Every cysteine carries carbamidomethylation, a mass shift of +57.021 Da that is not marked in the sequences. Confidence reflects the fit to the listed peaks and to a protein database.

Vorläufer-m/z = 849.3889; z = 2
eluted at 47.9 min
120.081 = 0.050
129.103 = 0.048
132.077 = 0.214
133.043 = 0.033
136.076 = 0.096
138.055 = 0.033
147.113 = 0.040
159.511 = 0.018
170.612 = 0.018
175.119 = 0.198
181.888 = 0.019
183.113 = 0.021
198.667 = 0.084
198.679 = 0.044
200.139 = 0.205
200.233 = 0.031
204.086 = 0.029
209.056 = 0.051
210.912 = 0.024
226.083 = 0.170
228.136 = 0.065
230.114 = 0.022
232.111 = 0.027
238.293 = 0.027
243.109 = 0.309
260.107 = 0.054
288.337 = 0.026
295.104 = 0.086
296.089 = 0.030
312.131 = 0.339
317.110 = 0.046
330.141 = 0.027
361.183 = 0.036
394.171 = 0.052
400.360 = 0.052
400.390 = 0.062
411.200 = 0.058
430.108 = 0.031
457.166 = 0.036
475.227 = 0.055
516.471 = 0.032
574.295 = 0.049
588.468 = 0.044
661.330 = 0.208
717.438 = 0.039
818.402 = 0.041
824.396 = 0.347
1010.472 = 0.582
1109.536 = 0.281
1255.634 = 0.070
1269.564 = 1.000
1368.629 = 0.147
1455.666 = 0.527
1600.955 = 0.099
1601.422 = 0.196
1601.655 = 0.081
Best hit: NQSVCVWYSVNGER (very strong)
Modified residues: only the fixed ones
Elemental formula: C72H108N22O24S
Precursor mass error: +0.3 ppm
Explained intensity: 69%
Backbone bonds with an ion: 11 of 13
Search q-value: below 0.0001
Taxon: Schistosoma mansoni
Precursor neutral mass: 1696.763 Da
Stretches of unproven order: N1-Q2, G12-E13
Identified fragments: imm C(cam) 133.043, imm Y 136.076, y1 175.119, b2-NH3 226.083, int(VC-CO) 232.111, b2 243.109, int(VC) 260.107, b3-H2O 312.131, b3 330.141, y3 361.183, b4-H2O 411.200, y4 475.227, y5 574.295, y6 661.330, y7 824.396, y8 1010.472, y9 1109.536, y10 1269.564, y11 1368.629, y12 1455.666

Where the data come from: The sample was prepared from Schistosoma mansoni. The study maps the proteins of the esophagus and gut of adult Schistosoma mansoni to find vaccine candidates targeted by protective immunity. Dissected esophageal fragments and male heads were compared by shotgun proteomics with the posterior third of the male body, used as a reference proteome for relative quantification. The sample: material: esophageal fragment; time: adult, 45 days after mouse infection. Enzymatic digestion was performed using trypsin.